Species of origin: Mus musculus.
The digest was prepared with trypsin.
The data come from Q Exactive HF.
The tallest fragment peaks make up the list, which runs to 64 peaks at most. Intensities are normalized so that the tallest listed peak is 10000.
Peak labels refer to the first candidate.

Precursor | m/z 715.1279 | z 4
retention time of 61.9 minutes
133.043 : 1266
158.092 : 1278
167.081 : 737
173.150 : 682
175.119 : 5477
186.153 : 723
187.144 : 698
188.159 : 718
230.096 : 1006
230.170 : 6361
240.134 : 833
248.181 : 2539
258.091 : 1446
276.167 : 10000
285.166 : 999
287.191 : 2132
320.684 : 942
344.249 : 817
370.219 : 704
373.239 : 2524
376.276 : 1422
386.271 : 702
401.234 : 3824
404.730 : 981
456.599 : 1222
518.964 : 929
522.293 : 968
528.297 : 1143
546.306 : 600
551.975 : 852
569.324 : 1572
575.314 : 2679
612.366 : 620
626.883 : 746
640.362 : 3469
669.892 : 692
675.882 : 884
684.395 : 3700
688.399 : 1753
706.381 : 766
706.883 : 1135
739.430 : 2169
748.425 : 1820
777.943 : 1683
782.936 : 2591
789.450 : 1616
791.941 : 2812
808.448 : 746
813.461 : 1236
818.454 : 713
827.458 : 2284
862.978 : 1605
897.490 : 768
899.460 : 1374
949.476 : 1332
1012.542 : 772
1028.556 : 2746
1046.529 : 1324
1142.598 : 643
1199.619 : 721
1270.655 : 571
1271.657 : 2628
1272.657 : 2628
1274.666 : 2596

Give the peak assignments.
175.119  y1
276.167  y2
575.314  y5
688.399  y6
789.450  y7
949.476  y8
1046.529  y9
386.271  b1
626.883  b6++
684.395  b7++
456.599  b7+++
748.425  b9++
791.941  b10++
528.297  b10+++
827.458  b11++
551.975  b11+++
862.978  b12++
158.092  y1-NH3
675.882  b7-NH3++
782.936  b10-H2O++
818.454  b11-H2O++
897.490  b13-H2O++
230.096  PC(cam)-CO internal
258.091  PC(cam) internal
133.043  imm C(cam)
230.170  tag ion

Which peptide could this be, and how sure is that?
(tmt)-RPK(tmt)PWEDAGSAASPC(cam)TIALDTR (prob. 99%)
Probably mixed in: (tmt)-GNPAAVC(cam)LLER (2+), giving b2 401.234, b4 569.324, b5 640.362, b6 739.430, b7 899.460, b8 1012.542, y9 1028.556, y10 1142.598